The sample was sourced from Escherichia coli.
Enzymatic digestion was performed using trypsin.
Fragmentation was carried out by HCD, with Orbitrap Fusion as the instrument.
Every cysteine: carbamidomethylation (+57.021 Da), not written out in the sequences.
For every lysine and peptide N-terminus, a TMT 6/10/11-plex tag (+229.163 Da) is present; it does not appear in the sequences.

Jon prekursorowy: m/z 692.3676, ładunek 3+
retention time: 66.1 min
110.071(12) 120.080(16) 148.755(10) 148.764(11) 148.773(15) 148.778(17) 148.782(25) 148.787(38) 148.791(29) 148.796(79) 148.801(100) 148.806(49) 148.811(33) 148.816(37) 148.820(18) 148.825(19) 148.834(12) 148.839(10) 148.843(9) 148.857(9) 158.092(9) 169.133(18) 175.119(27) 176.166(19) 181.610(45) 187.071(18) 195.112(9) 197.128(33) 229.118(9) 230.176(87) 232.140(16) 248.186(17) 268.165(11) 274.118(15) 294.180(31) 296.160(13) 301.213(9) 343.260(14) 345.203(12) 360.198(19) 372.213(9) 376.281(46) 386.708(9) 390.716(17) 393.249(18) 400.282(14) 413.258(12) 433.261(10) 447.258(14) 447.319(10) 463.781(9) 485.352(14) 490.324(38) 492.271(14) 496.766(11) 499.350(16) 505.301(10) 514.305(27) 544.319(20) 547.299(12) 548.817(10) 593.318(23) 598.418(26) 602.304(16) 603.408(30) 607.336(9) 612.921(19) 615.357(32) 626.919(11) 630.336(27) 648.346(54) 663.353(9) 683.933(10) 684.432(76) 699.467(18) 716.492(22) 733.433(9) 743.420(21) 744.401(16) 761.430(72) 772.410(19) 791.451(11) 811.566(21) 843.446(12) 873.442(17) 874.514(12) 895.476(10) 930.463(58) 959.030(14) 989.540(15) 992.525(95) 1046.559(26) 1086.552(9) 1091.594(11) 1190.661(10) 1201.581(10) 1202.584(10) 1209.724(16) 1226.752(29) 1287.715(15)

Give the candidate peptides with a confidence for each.
DTTTIIDGVGEEAAIQGR
How sure: high, 99%

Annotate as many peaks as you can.
y1-NH3 158.092, y1 175.119, y2 232.140, b1 345.203, y3 360.198, y5 544.319, b3 547.299, y6 615.357, b4-H2O 630.336, b4 648.346, a5 733.433, b5-H2O 743.420, y7 744.401, b5 761.430, y8 873.442, b6 874.514, y9 930.463, b7 989.540, b8 1046.559, y11 1086.552, y12 1201.581, y12 M+1 1202.584

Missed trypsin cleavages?
Missed sites: 0.

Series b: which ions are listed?
b1, b3, b4, b5, b6, b7 and b8.